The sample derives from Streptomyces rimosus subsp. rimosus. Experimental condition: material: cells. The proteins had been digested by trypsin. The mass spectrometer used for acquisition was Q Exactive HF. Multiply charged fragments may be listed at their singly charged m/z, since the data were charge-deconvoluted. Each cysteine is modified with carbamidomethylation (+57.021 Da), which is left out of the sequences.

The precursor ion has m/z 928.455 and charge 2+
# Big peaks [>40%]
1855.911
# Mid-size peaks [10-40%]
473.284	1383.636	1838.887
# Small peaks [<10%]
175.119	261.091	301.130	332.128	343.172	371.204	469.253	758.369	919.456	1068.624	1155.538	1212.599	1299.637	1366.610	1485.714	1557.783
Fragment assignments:
  175.119 y1
  473.284 y5
  1212.599 y12
  1299.637 y13
  1485.714 y14
  371.204 b3
  1383.636 b12
  343.172 y4-NH3
  1366.610 b12-NH3
  919.456 prec-H2O++
  1855.911 prec
Peptide: RVDWSGYGSFIDIGGAR [probable]
Modifications: none | Molecular formula: C83H122N24O25 | Share of listed intensity explained: 85% | Bond coverage: 5 of 16